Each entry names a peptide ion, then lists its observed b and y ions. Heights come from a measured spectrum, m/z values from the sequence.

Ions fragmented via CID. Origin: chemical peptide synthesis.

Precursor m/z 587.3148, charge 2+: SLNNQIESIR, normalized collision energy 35
175.119	7	y1
201.123	8	b2
288.203	8	y2
315.166	3	b3
375.235	57	y3
429.209	7	b4
430.235	3	y7^2
487.257	100	y8^2
504.278	68	y4
543.799	5	y9^2
557.268	20	b5
617.362	61	y5
670.352	16	b6
745.420	20	y6
799.394	14	b7
859.463	30	y7
886.427	3	b8
973.506	42	y8
999.511	8	b9

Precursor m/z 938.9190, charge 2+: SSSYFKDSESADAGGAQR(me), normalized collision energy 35
388.230	2	y3
423.707	2	y9^2
425.167	2	b4
445.252	4	y4
488.228	1	y10^2
502.273	14	y5
559.735	1	b10^2
572.235	6	b5
573.310	77	y6
589.258	2	y12^2
595.254	20	b11^2
652.768	1	b12^2
653.305	18	y13^2
688.337	24	y7
700.330	7	b6
726.839	21	y14^2
759.374	26	y8
780.826	1	b16^2
808.371	11	y15^2
815.357	28	b7
846.406	49	y9
851.887	24	y16^2
895.403	5	y17^2
902.389	15	b8
975.449	22	y10
1031.432	20	b9
1062.481	75	y11
1118.464	5	b10
1177.508	100	y12
1189.501	9	b11
1304.528	52	b12
1305.603	51	y13
1375.565	6	b13
1432.586	5	b14
1452.671	14	y14
1560.645	4	b16
1615.735	1	y15
1688.703	5	b17

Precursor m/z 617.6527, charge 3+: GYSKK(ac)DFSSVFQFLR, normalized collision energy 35
175.119	3	y1
221.092	1	b2
288.203	7	y2
308.124	1	b3
355.703	18	y5^2
405.237	6	y6^2
434.714	4	b7^2
435.271	26	y3
436.219	7	b4
448.753	6	y7^2
478.230	11	b8^2
492.269	6	y8^2
521.746	14	b9^2
563.330	36	y4
565.803	5	y9^2
571.280	41	b10^2
606.325	66	b5
644.814	16	b11^2
708.843	11	b12^2
710.398	100	y5
721.352	3	b6
772.417	3	y12^2
782.378	12	b13^2
809.467	15	y6
815.933	16	y13^2
838.920	32	b14^2
868.420	6	b7
896.499	12	y7
897.465	7	y14^2
955.452	7	b8
983.531	5	y8
1042.484	6	b9
1141.552	6	b10